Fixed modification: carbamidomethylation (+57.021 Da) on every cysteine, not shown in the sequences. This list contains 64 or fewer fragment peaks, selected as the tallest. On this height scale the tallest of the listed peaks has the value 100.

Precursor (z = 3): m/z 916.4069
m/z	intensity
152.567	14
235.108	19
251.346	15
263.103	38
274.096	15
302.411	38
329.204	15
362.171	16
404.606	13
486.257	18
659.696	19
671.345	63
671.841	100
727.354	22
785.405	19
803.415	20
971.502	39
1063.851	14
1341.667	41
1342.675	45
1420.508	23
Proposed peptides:
* KGISTSAASPAVGTVGMDM(ox)DEDDDFSK, 30%
* KGISTSAASPAVGTVGM(ox)DMDEDDDFSK, 30%
Localization is not certain.
Neutral mass: 2746.199 Da
What each peak is for the leading candidate:
152.567	14	n/a
235.108	19	n/a
251.346	15	n/a
263.103	38	n/a
274.096	15	n/a
302.411	38	n/a
329.204	15	n/a
362.171	16	n/a
404.606	13	n/a
486.257	18	b11^2+
659.696	19	n/a
671.345	63	n/a
671.841	100	n/a
727.354	22	n/a
785.405	19	b9-18
803.415	20	b9
971.502	39	b11
1063.851	14	n/a
1341.667	41	n/a
1342.675	45	n/a
1420.508	23	y12

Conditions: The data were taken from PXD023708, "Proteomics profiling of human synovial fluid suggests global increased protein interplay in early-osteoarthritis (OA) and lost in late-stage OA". The sample was obtained from Homo sapiens. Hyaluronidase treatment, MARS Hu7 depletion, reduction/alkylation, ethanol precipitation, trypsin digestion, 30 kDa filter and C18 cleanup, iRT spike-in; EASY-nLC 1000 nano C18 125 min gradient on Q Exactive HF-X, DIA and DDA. Sample details: material: synovial fluid; clinical group: knee osteoarthritis. Digestion of the proteins employed trypsin. Instrument: Q Exactive HF-X; fragmentation: HCD.